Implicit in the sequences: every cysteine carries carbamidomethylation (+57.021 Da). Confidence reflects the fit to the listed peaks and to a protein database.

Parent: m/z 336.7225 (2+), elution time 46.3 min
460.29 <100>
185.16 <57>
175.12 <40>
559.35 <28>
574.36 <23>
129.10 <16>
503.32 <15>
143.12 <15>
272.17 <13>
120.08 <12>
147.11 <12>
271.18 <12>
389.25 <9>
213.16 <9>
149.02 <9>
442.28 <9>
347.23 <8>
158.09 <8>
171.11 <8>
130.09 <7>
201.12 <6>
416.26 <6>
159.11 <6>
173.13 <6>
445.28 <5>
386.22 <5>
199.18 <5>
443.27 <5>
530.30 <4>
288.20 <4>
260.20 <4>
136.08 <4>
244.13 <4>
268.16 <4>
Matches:
- LVAKGGK: 95%
Mods: none | Elemental formula: C30H57N9O8 | Error: -3.8 ppm | Matched intensity: 57% | Bond coverage: 4 of 6 | Source protein: Large ribosomal subunit protein eL22 (Rpl22, P47198) | Residues: 7-13 | Species: Rattus norvegicus
Interpreted peaks: 129.10 y_1-H2O, 130.09 y_1-NH3, 143.12 internal VA-CO, 147.11 y_1, 171.11 internal VA, 185.16 a_2, 213.16 b_2, 244.13 y_3-NH3, 389.25 y_4, 443.27 y_5-NH3, 460.29 y_5, 559.35 y_6

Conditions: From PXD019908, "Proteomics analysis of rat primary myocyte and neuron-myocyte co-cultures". The sample was taken from Rattus norvegicus. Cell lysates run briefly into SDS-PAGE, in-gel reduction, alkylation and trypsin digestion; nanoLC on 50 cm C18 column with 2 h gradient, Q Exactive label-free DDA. Enzyme used for proteolysis: trypsin. The data come from Q Exactive.